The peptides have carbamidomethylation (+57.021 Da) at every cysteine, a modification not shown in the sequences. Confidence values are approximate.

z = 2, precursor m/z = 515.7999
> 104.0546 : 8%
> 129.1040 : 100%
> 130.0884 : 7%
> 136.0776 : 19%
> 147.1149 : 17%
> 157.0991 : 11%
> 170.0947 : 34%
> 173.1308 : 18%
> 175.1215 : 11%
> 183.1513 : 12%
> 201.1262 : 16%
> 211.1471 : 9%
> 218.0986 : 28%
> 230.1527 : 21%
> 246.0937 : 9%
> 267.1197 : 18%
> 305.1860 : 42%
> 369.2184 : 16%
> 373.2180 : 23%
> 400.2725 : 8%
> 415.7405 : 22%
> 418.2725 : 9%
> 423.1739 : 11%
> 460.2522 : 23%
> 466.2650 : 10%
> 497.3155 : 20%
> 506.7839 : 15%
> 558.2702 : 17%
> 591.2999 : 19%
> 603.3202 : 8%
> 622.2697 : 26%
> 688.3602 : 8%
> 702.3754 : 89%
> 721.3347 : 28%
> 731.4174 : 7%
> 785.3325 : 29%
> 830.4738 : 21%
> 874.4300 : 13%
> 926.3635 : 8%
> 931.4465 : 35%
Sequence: VTKPSELEK (almost certain)
Elemental formula: C45H79N11O16
Theoretical neutral mass: 1029.5706 Da
Intensity explained: 37%
Protein match: Acetolactate synthase AlsS (alsS, A0AAW9KDF4)
Location: 510-518
Organism: Carnobacterium maltaromaticum
Order not fixed by the main ion series: P4-E8
Peak assignments:
> 104.0546 : 8% "unknown"
> 129.1040 : 100% "y1-H2O"
> 130.0884 : 7% "y1-NH3"
> 136.0776 : 19% "unknown"
> 147.1149 : 17% "y1"
> 157.0991 : 11% "unknown"
> 170.0947 : 34% "unknown"
> 173.1308 : 18% "a2"
> 175.1215 : 11% "unknown"
> 183.1513 : 12% "unknown"
> 201.1262 : 16% "b2"
> 211.1471 : 9% "unknown"
> 218.0986 : 28% "unknown"
> 230.1527 : 21% "unknown"
> 246.0937 : 9% "unknown"
> 267.1197 : 18% "unknown"
> 305.1860 : 42% "unknown"
> 369.2184 : 16% "b7-H2O++"
> 373.2180 : 23% "unknown"
> 400.2725 : 8% "unknown"
> 415.7405 : 22% "y7++"
> 418.2725 : 9% "unknown"
> 423.1739 : 11% "unknown"
> 460.2522 : 23% "unknown"
> 466.2650 : 10% "y8++"
> 497.3155 : 20% "unknown"
> 506.7839 : 15% "unknown"
> 558.2702 : 17% "unknown"
> 591.2999 : 19% "unknown"
> 603.3202 : 8% "unknown"
> 622.2697 : 26% "unknown"
> 688.3602 : 8% "unknown"
> 702.3754 : 89% "y6"
> 721.3347 : 28% "unknown"
> 731.4174 : 7% "unknown"
> 785.3325 : 29% "unknown"
> 830.4738 : 21% "y7"
> 874.4300 : 13% "unknown"
> 926.3635 : 8% "unknown"
> 931.4465 : 35% "unknown"

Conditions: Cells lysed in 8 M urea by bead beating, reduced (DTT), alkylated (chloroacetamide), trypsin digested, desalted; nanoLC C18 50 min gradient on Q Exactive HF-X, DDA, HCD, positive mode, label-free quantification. Proteins were subjected to digestion with trypsin. The fragmentation method was HCD, and the measurements were made on Q Exactive HF-X.